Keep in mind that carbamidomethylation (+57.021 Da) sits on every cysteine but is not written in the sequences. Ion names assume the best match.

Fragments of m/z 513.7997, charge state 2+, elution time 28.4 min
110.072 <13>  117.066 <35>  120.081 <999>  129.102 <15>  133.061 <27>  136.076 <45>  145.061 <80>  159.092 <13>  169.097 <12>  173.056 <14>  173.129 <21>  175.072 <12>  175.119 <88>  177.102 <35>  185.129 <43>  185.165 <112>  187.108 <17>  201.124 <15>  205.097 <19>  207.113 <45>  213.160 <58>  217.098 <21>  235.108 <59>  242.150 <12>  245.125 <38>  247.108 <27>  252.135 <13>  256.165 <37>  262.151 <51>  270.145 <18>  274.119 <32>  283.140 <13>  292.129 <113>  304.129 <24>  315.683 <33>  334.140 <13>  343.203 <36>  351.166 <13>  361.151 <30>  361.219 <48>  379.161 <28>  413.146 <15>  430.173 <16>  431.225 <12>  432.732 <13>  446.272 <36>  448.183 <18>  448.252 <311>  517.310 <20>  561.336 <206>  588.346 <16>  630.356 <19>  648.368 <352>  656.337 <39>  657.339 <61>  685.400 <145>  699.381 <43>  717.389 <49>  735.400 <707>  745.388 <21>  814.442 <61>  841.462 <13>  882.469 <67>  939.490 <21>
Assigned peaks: 175.119 y1 +R, 446.272 y4 +GLT, 517.310 y5 +A, 588.346 y6 +A, 685.400 y7 +P, 343.203 y7^2, 814.442 y8 +E, 213.160 b2 +VI, 185.165 a2
Call: VIEPAAGLTR (prob. 0.90)
Formula: C45H79N13O14; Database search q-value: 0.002; Source protein: Glycine--tRNA ligase (glyQS, P9WFV7); Species: Mycobacterium tuberculosis; Termini: one end was not made by the enzyme; Order not fixed by the main ion series: V1-I2, G7-T9

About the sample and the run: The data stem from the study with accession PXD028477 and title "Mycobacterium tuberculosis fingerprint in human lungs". Species in the dataset: Homo sapiens and Mycobacterium tuberculosis H37Rv. Proof-of-concept study testing whether pulmonary tuberculosis can be diagnosed from exhaled breath condensate (EBC) by detecting Mycobacterium tuberculosis lipids, lipoarabinomannan and proteins. Label-free proteomics compared individual EBCs from smear-positive adult TB patients and culture- or smear-positive children with healthy adults, healthy children and adults with bacterial pneumonia, and followed some children during anti-TB treatment. Digestion protease: trypsin. Instrument of acquisition: Q Exactive HF-X.